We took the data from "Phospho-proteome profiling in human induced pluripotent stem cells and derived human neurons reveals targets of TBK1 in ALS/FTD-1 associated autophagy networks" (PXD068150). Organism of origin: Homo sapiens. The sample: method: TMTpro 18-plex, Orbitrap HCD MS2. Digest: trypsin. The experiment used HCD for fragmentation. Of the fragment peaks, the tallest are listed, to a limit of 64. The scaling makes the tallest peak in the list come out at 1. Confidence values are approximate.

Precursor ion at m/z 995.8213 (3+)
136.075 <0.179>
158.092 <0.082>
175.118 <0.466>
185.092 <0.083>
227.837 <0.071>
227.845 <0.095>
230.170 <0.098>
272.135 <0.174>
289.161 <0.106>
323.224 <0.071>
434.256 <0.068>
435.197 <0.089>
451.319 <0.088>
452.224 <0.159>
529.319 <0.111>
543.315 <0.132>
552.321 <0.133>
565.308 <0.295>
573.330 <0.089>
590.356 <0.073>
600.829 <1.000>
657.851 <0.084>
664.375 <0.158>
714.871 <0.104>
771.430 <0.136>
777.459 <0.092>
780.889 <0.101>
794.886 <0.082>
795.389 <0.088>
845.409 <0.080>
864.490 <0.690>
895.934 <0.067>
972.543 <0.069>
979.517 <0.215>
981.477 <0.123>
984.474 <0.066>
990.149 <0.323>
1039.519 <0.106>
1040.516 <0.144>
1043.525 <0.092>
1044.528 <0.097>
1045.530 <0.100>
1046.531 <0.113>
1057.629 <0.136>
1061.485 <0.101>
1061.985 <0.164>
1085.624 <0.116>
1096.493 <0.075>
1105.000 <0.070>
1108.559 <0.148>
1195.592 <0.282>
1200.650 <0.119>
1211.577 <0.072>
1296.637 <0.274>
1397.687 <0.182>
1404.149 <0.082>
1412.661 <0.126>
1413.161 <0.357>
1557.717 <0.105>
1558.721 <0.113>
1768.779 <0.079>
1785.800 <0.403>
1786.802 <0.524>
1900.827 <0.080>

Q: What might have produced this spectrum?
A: [TMTpro]-ERPTPSLN[Deamidated]NNC[Carbamidomethyl]TTSEDSLVLYNR (99%)

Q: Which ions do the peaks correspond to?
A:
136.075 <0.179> Y immonium
158.092 <0.082> y(1)-NH3
175.118 <0.466> y(1)
185.092 <0.083> internal PS
227.837 <0.071> ?
227.845 <0.095> ?
230.170 <0.098> ?
272.135 <0.174> y(2)-NH3
289.161 <0.106> y(2)
323.224 <0.071> ?
434.256 <0.068> b(1)
435.197 <0.089> y(3)-NH3
451.319 <0.088> ?
452.224 <0.159> y(3)
529.319 <0.111> ?
543.315 <0.132> b(7)(2+)
552.321 <0.133> ?
565.308 <0.295> y(4)
573.330 <0.089> b(2)-NH3
590.356 <0.073> b(2)
600.829 <1.000> b(8)(2+)
657.851 <0.084> b(9)(2+)
664.375 <0.158> y(5)
714.871 <0.104> b(10)(2+)
771.430 <0.136> b(4)-NH3
777.459 <0.092> y(6)
780.889 <0.101> ?
794.886 <0.082> b(11)(2+)
795.389 <0.088> b(11)(2+) isotope
845.409 <0.080> b(12)(2+)
864.490 <0.690> y(7)
895.934 <0.067> b(13)(2+)
972.543 <0.069> b(6)
979.517 <0.215> y(8)
981.477 <0.123> ?
984.474 <0.066> ?
990.149 <0.323> precursor-NH3(3+)
1039.519 <0.106> ?
1040.516 <0.144> ?
1043.525 <0.092> ?
1044.528 <0.097> ?
1045.530 <0.100> ?
1046.531 <0.113> ?
1057.629 <0.136> a(7)
1061.485 <0.101> b(16)(2+)
1061.985 <0.164> b(16)(2+) isotope
1085.624 <0.116> b(7)
1096.493 <0.075> b(17)-NH3(2+)
1105.000 <0.070> b(17)(2+)
1108.559 <0.148> y(9)
1195.592 <0.282> y(10)
1200.650 <0.119> b(8)
1211.577 <0.072> ?
1296.637 <0.274> y(11)
1397.687 <0.182> y(12)
1404.149 <0.082> ?
1412.661 <0.126> ?
1413.161 <0.357> ?
1557.717 <0.105> y(13)
1558.721 <0.113> y(13) isotope
1768.779 <0.079> y(15)-NH3
1785.800 <0.403> y(15)
1786.802 <0.524> y(15) isotope
1900.827 <0.080> y(16)

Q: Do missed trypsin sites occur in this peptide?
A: The peptide contains none.

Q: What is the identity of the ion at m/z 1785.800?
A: The m/z 1785.800 peak is y(15), meaning the last 15 residues (NNCTTSEDSLVLYNR), charge 1+.

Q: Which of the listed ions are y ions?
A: y1, y2, y3, y4, y5, y6, y7, y8, y9, y10, y11, y12, y13, y15 and y16.